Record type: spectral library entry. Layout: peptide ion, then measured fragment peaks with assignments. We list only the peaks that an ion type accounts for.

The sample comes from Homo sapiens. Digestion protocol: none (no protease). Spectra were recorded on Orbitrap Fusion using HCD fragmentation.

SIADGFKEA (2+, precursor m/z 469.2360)
84.081	12 (Imm-K-NH3),
86.096	100 (Imm-L/I),
120.081	10 (Imm-F),
173.129	88 (a2),
201.124	30 (b2),
272.161	5 (b3),
347.193	6 (y3),
551.283	9 (y5),
648.299	7 (y6-H2O),
666.309	11 (y6),
737.346	55 (y7)
Est. probability: 99%

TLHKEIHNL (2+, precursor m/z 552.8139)
84.081	42 (Imm-K-NH3),
86.096	17 (Imm-L/I),
87.055	4 (Imm-N),
110.071	100 (Imm-H),
187.144	52 (a2),
215.139	5 (b2),
229.118	11 (y2-NH3),
246.145	12 (y2),
251.151	11 (int LH),
252.110	5 (int HN),
266.162	9 (int HK),
334.187	6 (b3-H2O),
352.198	20 (b3),
366.177	4 (y3-NH3),
377.193	6 (int HKE-H2O),
383.204	16 (y3),
395.204	5 (int HKE),
430.243	6 (b7^2),
437.234	11 (y7-NH3^2),
445.746	47 (y7^2),
480.293	9 (b4),
487.265	16 (b8^2),
502.288	6 (y8^2),
508.288	14 (int LHKE),
543.806	5 (precursor-H2O^2),
544.301	10 (precursor-NH3^2),
609.335	8 (b5),
625.330	6 (y5),
722.421	7 (b6),
753.425	23 (y6),
831.480	5 (a7),
859.478	11 (b7),
890.484	16 (y7)
Est. probability: 99%

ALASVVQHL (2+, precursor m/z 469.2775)
84.044	2 (Imm-Q-NH3),
86.096	71 (Imm-L/I),
101.071	2 (Imm-Q),
110.071	24 (Imm-H),
131.081	2 (int AS-CO),
132.102	1 (y1),
157.133	100 (a2),
159.076	4 (int AS),
159.113	5 (int SV-CO),
185.128	67 (b2),
187.108	4 (int SV),
228.134	3 (int VQ),
240.134	12 (y4-NH3^2),
251.150	6 (y2-H2O),
256.166	15 (b3),
258.145	6 (int ASV),
266.125	2 (int QH),
269.161	37 (y2),
325.187	4 (b4-H2O),
343.198	4 (b4),
357.213	3 (int ASVV),
365.193	4 (int VQH),
377.216	8 (y7^2),
379.209	8 (y3-H2O),
380.193	12 (y3-NH3),
397.220	8 (y3),
403.730	2 (b8^2),
414.272	2 (a5),
424.256	8 (b5-H2O),
433.759	3 (y8^2),
442.266	5 (b5),
460.272	12 (precursor-H2O^2),
496.288	28 (y4),
595.356	15 (y5),
664.377	2 (y6-H2O),
665.365	2 (y6-NH3),
682.387	37 (y6),
735.415	6 (y7-H2O),
736.405	3 (y7-NH3),
753.424	83 (y7)
Est. probability: 99%

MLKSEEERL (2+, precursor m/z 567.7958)
84.045	14 (Imm-E-H2O),
84.081	52 (Imm-K-NH3),
86.097	31 (Imm-L/I),
101.108	4 (Imm-K),
102.055	6 (Imm-E),
104.053	23 (Imm-M),
112.087	8 (Imm-R-NH3),
217.138	60 (a2),
245.133	8 (b2),
288.206	11 (y2),
417.249	15 (y3),
437.223	10 (y7-NH3^2),
445.736	46 (y7^2),
502.278	8 (y8^2),
546.292	11 (y4),
675.337	19 (y5),
744.355	5 (y6-H2O),
762.368	100 (y6),
873.445	4 (y7-NH3),
890.465	57 (y7),
1003.550	12 (y8)
Est. probability: 99%

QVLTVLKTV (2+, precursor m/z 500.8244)
84.044	10 (Imm-Q-NH3),
84.081	21 (Imm-K-NH3),
86.096	100 (Imm-L/I),
101.071	8 (a1),
118.086	6 (y1),
187.144	11 (int LT-CO),
197.129	8 (int LT-H2O),
200.140	34 (a2),
201.124	41 (y2-H2O),
210.124	10 (b2-H2O),
215.139	8 (int LT),
219.134	14 (y2),
228.135	18 (b2),
242.187	19 (int LK),
341.219	6 (b3),
347.229	14 (y3),
425.240	9 (b4-NH3),
442.303	5 (y4-H2O),
460.314	15 (y4),
491.819	65 (precursor-H2O^2),
523.325	7 (b5-H2O),
559.382	9 (y5),
636.408	7 (b6-H2O),
660.430	13 (y6),
773.514	14 (y7)
Est. probability: 99%